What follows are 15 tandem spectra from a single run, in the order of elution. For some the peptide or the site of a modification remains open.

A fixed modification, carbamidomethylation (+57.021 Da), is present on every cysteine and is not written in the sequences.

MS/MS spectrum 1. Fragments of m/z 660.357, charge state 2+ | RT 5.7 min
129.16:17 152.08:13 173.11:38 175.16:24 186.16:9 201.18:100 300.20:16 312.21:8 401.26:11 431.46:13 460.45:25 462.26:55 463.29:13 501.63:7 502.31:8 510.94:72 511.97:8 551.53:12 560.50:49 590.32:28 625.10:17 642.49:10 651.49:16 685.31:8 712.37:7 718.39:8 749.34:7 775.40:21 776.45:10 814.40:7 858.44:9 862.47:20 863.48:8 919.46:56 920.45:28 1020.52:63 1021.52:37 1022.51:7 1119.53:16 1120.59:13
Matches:
- AEVTGSGKKPW(+3.99)R (90%)
Order not fixed by the main ion series: P10-W11
Labelled peaks:
m/z 175.16: y1 +R
m/z 462.26: y3 +PW(+3.99)
m/z 590.32: y4 +K
m/z 718.39: y5 +K
m/z 775.40: y6 +G
m/z 862.47: y7 +S
m/z 919.46: y8 +G
m/z 460.45: y8^2
m/z 1020.52: y9 +T
m/z 510.94: y9^2
m/z 1119.53: y10 +V
m/z 560.50: y10^2
m/z 625.10: y11^2 +E
m/z 201.18: b2 +AE
m/z 300.20: b3 +V
m/z 401.26: b4 +T
m/z 858.44: b9
m/z 501.63: y9-H2O^2
m/z 551.53: y10-H2O^2
m/z 712.37: b8-H2O
m/z 173.11: a2
m/z 651.49: precursor-H2O^2
m/z 463.29: y3 13C
m/z 776.45: y6 13C
m/z 863.48: y7 13C
m/z 920.45: y8 13C
m/z 1021.52: y9 13C
m/z 1120.59: y10 13C

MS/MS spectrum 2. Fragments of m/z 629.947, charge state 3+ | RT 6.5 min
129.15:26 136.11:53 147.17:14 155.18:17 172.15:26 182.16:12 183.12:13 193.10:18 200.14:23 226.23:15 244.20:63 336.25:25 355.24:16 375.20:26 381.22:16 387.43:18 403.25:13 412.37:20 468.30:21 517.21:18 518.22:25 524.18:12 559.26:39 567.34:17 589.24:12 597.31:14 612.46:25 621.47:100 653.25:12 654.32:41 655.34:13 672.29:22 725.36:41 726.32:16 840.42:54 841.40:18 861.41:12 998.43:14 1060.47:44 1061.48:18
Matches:
- RPTGM(+15.99)LTNSNM(+31.99)EEMTK (20%)
- RPTGM(+15.99)LTNSNMEEM(+31.99)TK (15%)
- anything else (65%)
The fragments leave the site open.
Labelled peaks (top candidate):
m/z 147.17: y1 +K
m/z 355.24: b3 +RPT
m/z 412.37: b4 +G
m/z 559.26: b5 +M(+15.99)
m/z 672.29: b6 +L
m/z 387.43: b7^2 +T
m/z 654.32: b6-H2O
m/z 226.23: a2
m/z 129.15: a1 or y1-H2O

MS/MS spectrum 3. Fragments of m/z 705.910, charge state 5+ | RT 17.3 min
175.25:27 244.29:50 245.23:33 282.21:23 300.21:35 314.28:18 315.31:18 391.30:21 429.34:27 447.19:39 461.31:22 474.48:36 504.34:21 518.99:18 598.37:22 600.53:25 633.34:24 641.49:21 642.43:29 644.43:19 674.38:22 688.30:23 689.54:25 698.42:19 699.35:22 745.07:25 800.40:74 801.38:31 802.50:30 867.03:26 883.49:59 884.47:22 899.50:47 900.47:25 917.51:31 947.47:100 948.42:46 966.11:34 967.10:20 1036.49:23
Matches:
- RM(+15.99)AEENKW(+3.99)TDNAEPTEDSSDYHVTTSQHAR (80%)
- anything else (20%)
Labelled peaks:
m/z 175.25: y1 +R
m/z 598.37: y5
m/z 699.35: y6 +T
m/z 800.40: y7 +T
m/z 899.50: y8 +V
m/z 1036.49: y9 +H
m/z 518.99: y9^2
m/z 600.53: y10^2 +Y
m/z 745.07: y13^2 +SSD
m/z 867.03: y15^2 +ED
m/z 917.51: y16^2 +T
m/z 966.11: y17^2 +P
m/z 644.43: y17^3
m/z 504.34: b4
m/z 633.34: b5 +E
m/z 641.49: b10^2
m/z 698.42: b11^2 +N
m/z 801.38: y7 13C
m/z 900.47: y8 13C

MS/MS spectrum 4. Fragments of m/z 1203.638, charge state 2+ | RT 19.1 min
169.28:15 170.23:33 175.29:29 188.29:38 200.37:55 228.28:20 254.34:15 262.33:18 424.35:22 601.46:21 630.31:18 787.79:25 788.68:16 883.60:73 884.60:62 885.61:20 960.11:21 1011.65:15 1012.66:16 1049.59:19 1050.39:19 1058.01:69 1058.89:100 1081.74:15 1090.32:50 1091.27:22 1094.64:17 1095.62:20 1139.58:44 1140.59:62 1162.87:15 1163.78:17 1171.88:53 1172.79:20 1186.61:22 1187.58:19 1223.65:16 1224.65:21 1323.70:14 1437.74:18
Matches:
- NIPVGSTVHNVEM(+15.99)KPGKGGQLAR at M+1 (55%)
- NIPVGSTVHN(+0.98)VEM(+15.99)KPGKGGQLAR (25%)
- anything else (20%)
The extra dalton could be deamidation or an isotope peak.
Labelled peaks (top candidate):
m/z 175.29: y1 +R
m/z 601.46: y6
m/z 883.60: y9 +PGK
m/z 1011.65: y10 +K
m/z 424.35: b4
m/z 960.11: b19^2
m/z 200.37: a2
m/z 228.28: b2 or y2-H2O

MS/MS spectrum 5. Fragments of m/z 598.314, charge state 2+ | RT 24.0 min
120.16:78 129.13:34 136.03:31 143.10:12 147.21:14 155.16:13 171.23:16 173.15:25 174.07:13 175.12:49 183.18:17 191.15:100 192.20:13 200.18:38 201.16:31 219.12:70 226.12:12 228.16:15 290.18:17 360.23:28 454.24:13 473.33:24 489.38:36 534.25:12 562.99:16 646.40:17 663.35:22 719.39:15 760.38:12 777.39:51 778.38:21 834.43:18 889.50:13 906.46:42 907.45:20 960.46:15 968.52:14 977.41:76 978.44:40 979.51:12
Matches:
- AFAENW(+3.99)LGKR (90%)
Order not fixed by the main ion series: G8-K9
Labelled peaks:
m/z 175.12: y1 +R
m/z 360.23: y3 +GK
m/z 473.33: y4 +L
m/z 663.35: y5 +W(+3.99)
m/z 777.39: y6 +N
m/z 906.46: y7 +E
m/z 454.24: y7^2
m/z 977.41: y8 +A
m/z 489.38: y8^2
m/z 562.99: y9^2 +F
m/z 219.12: b2 +AF
m/z 290.18: b3 +A
m/z 646.40: y5-NH3
m/z 760.38: y6-NH3
m/z 889.50: y7-NH3
m/z 960.46: y8-NH3
m/z 191.15: a2
m/z 120.16: imm(F)
m/z 778.38: y6 13C
m/z 907.45: y7 13C
m/z 978.44: y8 13C

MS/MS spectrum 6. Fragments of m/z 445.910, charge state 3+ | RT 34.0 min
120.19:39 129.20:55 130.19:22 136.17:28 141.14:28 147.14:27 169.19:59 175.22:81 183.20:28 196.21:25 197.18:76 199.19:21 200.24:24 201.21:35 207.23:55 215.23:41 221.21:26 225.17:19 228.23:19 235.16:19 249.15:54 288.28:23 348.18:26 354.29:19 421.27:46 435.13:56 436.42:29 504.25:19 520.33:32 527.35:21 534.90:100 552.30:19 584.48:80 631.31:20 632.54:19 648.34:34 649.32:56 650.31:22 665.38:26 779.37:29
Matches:
- APVAESFIW(+3.99)RR (85%)
- anything else (15%)
Order not fixed by the main ion series: A1-P2, A4-E5, S6-R10
Labelled peaks:
m/z 175.22: y1 +R
m/z 435.13: y6^2
m/z 534.90: y8^2 +AE
m/z 584.48: y9^2 +V
m/z 169.19: b2 +AP
m/z 504.25: y3-NH3
m/z 141.14: a2
m/z 120.19: imm(F)

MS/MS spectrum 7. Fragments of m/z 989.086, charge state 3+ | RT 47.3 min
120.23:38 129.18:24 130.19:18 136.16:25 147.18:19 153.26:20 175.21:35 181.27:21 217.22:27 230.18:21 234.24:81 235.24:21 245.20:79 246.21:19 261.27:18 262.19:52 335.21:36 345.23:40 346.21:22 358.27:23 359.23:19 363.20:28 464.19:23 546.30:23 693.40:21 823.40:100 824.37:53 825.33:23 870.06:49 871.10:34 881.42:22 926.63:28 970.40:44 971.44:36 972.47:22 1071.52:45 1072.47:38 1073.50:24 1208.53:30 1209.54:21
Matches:
- NFTQCDSM(+15.99)LIGANCGAHTFPYVECR at M+1 (50%)
- NFTQCDSM(+15.99)LIGAN(+0.98)CGAHTFPYVECR (20%)
- NFTQ(+0.98)CDSM(+15.99)LIGANCGAHTFPYVECR (10%)
- anything else (20%)
Labelled peaks (top candidate):
m/z 175.21: y1 +R
m/z 335.21: y2 +C
m/z 464.19: y3 +E
m/z 823.40: y6 +PYV
m/z 970.40: y7 +F
m/z 1071.52: y8 +T
m/z 1208.53: y9 +H
m/z 870.06: y15^2
m/z 926.63: y16^2 +I
m/z 262.19: b2 +NF
m/z 363.20: b3 +T
m/z 546.30: y4-NH3
m/z 345.23: b3-H2O
m/z 234.24: a2
m/z 120.23: imm(F)
m/z 136.16: imm(Y)
m/z 824.37: y6 13C
m/z 1072.47: y8 13C

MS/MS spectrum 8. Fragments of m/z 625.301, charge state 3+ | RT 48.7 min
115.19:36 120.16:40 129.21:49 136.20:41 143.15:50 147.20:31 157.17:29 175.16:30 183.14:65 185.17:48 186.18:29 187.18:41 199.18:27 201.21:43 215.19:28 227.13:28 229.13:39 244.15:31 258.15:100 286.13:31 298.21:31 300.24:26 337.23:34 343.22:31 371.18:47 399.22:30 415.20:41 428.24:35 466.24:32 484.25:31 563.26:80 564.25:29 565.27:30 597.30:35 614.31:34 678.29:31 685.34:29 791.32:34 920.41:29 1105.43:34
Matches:
- AADLVDALGQENNPEW(+3.99)K (90%)
Order not fixed by the main ion series: V5-L8, G9-Q10
Labelled peaks:
m/z 147.20: y1 +K
m/z 337.23: y2 +W(+3.99)
m/z 466.24: y3 +E
m/z 563.26: y4 +P
m/z 791.32: y6 +NN
m/z 920.41: y7 +E
m/z 1105.43: y9 +GQ
m/z 143.15: b2 +AA
m/z 258.15: b3 +D
m/z 371.18: b4 +L
m/z 129.21: y1-H2O
m/z 115.19: a2
m/z 564.25: y4 13C

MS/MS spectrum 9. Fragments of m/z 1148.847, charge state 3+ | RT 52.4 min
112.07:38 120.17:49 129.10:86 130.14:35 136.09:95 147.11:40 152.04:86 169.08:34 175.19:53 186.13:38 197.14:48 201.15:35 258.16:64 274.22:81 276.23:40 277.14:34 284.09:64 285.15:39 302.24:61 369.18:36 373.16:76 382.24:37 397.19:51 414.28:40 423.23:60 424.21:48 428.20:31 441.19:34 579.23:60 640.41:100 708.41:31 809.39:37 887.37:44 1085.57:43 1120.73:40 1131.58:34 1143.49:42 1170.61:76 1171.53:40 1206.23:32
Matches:
- DGEALYM(+15.99)HCLPADISGVSCKEGEVTEGVFEK at M+1 (90%)
Order not fixed by the main ion series: D1-E3, L5-V24, G27-V28
Labelled peaks:
m/z 147.11: y1 +K
m/z 276.23: y2 +E
m/z 423.23: y3 +F
m/z 579.23: y5 +GV
m/z 708.41: y6 +E
m/z 809.39: y7 +T
m/z 302.24: b3 +DGE
m/z 373.16: b4 +A
m/z 129.10: y1-H2O
m/z 284.09: b3-H2O
m/z 120.17: imm(F)
m/z 136.09: imm(Y)

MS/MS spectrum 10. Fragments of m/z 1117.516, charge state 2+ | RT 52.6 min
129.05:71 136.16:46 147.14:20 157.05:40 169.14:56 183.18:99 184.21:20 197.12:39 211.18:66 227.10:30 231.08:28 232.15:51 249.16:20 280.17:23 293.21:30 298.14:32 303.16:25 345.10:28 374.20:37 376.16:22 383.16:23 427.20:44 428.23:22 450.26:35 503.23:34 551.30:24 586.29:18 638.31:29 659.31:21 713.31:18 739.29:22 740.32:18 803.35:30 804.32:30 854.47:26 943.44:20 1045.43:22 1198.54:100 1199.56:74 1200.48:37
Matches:
- GVEPIYETM(+15.99)PGW(+3.99)SESTFGVK (85%)
- anything else (15%)
Order not fixed by the main ion series: G1-V2, E3-P4, I5-Y6, E7-M9, P10-W12, S13-E14, G18-V19
Labelled peaks:
m/z 147.14: y1 +K
m/z 303.16: y3 +GV
m/z 450.26: y4 +F
m/z 551.30: y5 +T
m/z 638.31: y6 +S
m/z 854.47: y8 +SE
m/z 1198.54: y11 +PGW(+3.99)
m/z 157.05: b2 +GV
m/z 383.16: b4 +EP
m/z 659.31: b6 +IY
m/z 129.05: a2
m/z 136.16: imm(Y)
m/z 1199.56: y11 13C

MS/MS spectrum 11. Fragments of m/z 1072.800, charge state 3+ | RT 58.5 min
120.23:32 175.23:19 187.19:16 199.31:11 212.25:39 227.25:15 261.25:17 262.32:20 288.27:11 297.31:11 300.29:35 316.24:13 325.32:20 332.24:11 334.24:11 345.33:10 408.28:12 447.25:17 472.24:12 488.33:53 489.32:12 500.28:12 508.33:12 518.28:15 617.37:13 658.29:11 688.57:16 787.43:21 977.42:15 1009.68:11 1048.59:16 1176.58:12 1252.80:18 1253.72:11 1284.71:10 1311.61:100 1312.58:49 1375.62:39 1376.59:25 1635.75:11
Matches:
- EGFDSLPESSEQEDDM(+15.99)LDKAW(+3.99)GLEPESR (40%)
- anything else (60%)
Labelled peaks:
m/z 175.23: y1 +R
m/z 262.32: y2 +S
m/z 488.33: y4 +PE
m/z 617.37: y5 +E
m/z 787.43: y7 +GL
m/z 977.42: y8 +W(+3.99)
m/z 1048.59: y9 +A
m/z 1176.58: y10 +K
m/z 1284.71: y22^2
m/z 187.19: b2 +EG
m/z 334.24: b3 +F
m/z 325.32: b6^2 +DSL
m/z 1375.62: y24-H2O^2
m/z 316.24: b3-H2O
m/z 518.28: b5-H2O
m/z 508.33: a5
m/z 120.23: imm(F)
m/z 489.32: y4 13C

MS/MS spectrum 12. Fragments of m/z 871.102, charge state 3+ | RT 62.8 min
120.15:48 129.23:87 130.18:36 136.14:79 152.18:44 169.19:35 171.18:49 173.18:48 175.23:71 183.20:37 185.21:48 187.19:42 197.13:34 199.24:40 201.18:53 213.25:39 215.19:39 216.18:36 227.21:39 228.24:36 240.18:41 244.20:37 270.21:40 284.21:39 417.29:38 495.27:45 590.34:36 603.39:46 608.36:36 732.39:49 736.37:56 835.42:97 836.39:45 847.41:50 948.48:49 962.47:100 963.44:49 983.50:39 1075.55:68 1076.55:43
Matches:
- NNEHIQVITSLTNALDDESVIER at M+1 (65%)
- NNEHIQVITSLTN(+0.98)ALDDESVIER (20%)
- anything else (15%)
Labelled peaks (top candidate):
m/z 175.23: y1 +R
m/z 417.29: y3 +IE
m/z 603.39: y5 +SV
m/z 732.39: y6 +E
m/z 847.41: y7 +D
m/z 962.47: y8 +D
m/z 1075.55: y9 +L
m/z 495.27: b4
m/z 608.36: b5 +I
m/z 736.37: b6 +Q
m/z 835.42: b7 +V
m/z 948.48: b8 +I
m/z 201.18: a2
m/z 836.39: b7 13C
m/z 963.44: y8 13C
m/z 1076.55: y9 13C

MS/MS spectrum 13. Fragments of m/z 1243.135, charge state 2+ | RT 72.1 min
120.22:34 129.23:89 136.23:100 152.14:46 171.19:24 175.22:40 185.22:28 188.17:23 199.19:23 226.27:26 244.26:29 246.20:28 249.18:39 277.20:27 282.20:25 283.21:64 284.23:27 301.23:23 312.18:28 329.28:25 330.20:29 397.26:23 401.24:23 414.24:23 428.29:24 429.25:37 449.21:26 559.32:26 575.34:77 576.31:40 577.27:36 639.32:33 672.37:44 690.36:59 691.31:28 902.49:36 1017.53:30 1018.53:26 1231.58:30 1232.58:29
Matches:
- LYGDKLTNANVVDDVIDFM(+15.99)LGR at M+1 (65%)
- anything else (35%)
Labelled peaks:
m/z 175.22: y1 +R
m/z 639.32: y5
m/z 277.20: b2 +LY
m/z 449.21: b4 +GD
m/z 690.36: b6 +KL
m/z 559.32: b5-H2O
m/z 672.37: b6-H2O
m/z 249.18: a2
m/z 120.22: imm(F)
m/z 136.23: imm(Y)
m/z 691.31: b6 13C

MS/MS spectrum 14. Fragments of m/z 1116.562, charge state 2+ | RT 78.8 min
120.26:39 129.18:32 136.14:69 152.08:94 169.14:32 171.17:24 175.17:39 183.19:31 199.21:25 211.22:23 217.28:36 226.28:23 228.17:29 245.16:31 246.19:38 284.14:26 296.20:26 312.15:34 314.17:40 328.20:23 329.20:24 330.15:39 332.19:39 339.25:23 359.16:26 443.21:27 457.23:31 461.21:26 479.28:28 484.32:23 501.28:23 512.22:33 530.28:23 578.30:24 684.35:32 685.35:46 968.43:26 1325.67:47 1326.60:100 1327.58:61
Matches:
- Q(+0.98)SPFSFVLPFNPADVQPNAR (55%)
- QSPFSFVLPFNPADVQ(+0.98)PNAR (15%)
- QSPFSFVLPFNPADVQPN(+0.98)AR (10%)
- QSPFSFVLPFNPADVQPNAR at M+1 (5%)
- anything else (15%)
Labelled peaks (top candidate):
m/z 175.17: y1 +R
m/z 246.19: y2 +A
m/z 457.23: y4 +PN
m/z 684.35: y6 +VQ
m/z 1325.67: y12
m/z 217.28: b2 +Q(+0.98)S
m/z 314.17: b3 +P
m/z 461.21: b4 +F
m/z 228.17: y2-H2O
m/z 199.21: b2-H2O
m/z 296.20: b3-H2O
m/z 443.21: b4-H2O
m/z 530.28: b5-H2O
m/z 120.26: imm(F)

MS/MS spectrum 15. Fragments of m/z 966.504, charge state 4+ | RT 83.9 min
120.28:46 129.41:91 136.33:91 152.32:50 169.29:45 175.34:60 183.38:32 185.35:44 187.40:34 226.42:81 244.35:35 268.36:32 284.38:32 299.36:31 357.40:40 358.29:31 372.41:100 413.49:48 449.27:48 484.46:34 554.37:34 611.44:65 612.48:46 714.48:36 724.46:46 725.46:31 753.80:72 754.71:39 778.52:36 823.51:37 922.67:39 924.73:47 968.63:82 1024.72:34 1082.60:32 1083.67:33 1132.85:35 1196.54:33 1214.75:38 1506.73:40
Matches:
- ATLKPEGQ(+0.98)AALDQLYSQLSNLDPKDGSVVVLGYTDR (50%)
- ATLKPEGQAALDQLYSQLSNLDPKDGSVVVLGYTDR at M+1 (15%)
- ATLKPEGQAALDQLYSQLSN(+0.98)LDPKDGSVVVLGYTDR (10%)
- anything else (25%)
Labelled peaks (top candidate):
m/z 175.34: y1 +R
m/z 554.37: y4 +YTD
m/z 611.44: y5 +G
m/z 724.46: y6 +L
m/z 823.51: y7 +V
m/z 922.67: y8 +V
m/z 924.73: y17^2
m/z 1024.72: y19^2 +LS
m/z 449.27: b9^2
m/z 968.63: b10 +A
m/z 136.33: imm(Y)

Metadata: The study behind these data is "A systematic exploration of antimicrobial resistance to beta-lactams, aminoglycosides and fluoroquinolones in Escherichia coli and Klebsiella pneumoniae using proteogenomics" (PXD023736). Sampled organism(s): Escherichia coli. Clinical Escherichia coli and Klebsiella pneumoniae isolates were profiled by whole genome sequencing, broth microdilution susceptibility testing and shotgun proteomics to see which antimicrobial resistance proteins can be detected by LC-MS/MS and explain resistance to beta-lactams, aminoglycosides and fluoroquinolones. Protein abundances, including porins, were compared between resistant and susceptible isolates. Sample details: material: cell pellet; medium: Mueller-Hinton II broth; time: overnight culture. Proteins were cut into peptides with trypsin. Acquisition details: instrument Orbitrap Fusion Lumos, fragmentation HCD. Fragment tolerance: 0.5 m/z.